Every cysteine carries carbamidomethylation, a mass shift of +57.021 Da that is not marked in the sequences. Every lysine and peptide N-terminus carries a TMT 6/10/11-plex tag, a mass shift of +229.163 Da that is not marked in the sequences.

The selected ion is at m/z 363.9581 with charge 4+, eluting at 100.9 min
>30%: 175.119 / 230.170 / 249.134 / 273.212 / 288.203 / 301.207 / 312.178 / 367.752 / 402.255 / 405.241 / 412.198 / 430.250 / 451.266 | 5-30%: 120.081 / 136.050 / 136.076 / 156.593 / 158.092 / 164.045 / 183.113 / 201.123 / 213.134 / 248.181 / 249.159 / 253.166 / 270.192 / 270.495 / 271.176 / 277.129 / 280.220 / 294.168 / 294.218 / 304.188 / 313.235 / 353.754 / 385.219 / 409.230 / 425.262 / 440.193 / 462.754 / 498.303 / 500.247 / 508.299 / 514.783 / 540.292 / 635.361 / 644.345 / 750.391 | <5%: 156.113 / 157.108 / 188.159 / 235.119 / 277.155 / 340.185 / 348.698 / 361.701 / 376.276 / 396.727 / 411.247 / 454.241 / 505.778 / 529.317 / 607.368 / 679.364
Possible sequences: {"AEVDLRDLHR": "very strong, 99%"}
PTMs: only the fixed ones
Precursor error: -1.0 ppm
Organism: Homo sapiens
Precursor neutral mass: 1451.803 Da
Stretches of unproven order: none
Peak annotations: y(2)(2+) = 156.593, y(1)-H2O = 157.108, y(1)-NH3 = 158.092, y(1) = 175.119, y(3)(2+) = 213.134, cleaved tag = 230.170, int LR = 270.192, y(6)(3+) = 270.495, a(1) = 273.212, y(2)-H2O = 294.168, b(1) = 301.207, y(2) = 312.178, y(5)-NH3(2+) = 340.185, y(5)(2+) = 348.698, int DLR = 385.219, y(6)-NH3(2+) = 396.727, a(2) = 402.255, y(6)(2+) = 405.241, y(3) = 425.262, b(2) = 430.250, y(7)-NH3(2+) = 454.241, y(7)(2+) = 462.754, int LRDL = 498.303, int DLRD = 500.247, b(7)-H2O(2+) = 505.778, b(7)(2+) = 514.783, b(3) = 529.317, y(4) = 540.292, b(4) = 644.345, y(5)-NH3 = 679.364

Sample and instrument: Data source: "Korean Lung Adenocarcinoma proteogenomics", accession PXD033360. Source species: Homo sapiens. Enzymatic digestion was performed using trypsin. Spectra from Q Exactive, fragmentation method HCD.